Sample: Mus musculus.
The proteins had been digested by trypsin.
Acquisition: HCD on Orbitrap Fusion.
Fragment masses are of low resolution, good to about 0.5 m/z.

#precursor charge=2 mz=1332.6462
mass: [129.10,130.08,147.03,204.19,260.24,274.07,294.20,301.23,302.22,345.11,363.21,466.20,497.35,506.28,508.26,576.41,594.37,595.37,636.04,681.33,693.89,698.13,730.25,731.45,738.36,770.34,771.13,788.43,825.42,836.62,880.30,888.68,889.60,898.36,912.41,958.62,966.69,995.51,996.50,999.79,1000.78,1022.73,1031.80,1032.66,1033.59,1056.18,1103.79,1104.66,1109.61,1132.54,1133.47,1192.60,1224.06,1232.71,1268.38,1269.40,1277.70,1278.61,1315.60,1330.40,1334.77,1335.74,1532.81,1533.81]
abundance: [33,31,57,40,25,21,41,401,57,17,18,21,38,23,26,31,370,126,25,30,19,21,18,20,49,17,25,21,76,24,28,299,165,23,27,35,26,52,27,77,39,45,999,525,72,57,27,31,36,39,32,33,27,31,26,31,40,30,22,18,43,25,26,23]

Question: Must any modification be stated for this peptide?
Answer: No, none to report.

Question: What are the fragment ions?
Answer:
147.03  y1
204.19  y2
301.23  y3
497.35  y5
594.37  y6
681.33  y7
738.36  y8
825.42  y9
995.51  y11
1109.61  y12
1277.70  y14
1334.77  y15
1532.81  y17
1232.71  y26^2
788.43  b8
1132.54  b11
129.10  y1-H2O
576.41  y6-H2O
770.34  b8-H2O
898.36  b9-H2O
260.24  a3
1104.66  a11
595.37  y6+i
996.50  y11+i
1133.47  b11+i
1278.61  y14+i
1335.74  y15+i
1533.81  y17+i

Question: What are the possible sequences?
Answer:
* SLSNGPMTQESPTGPANGLSGSPPVPGK: firm, 99%

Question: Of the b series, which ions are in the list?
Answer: b8 and b11.

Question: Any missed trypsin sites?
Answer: None present.

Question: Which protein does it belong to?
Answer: Taperin (Tprn, A2AI08), residues 253 to 280.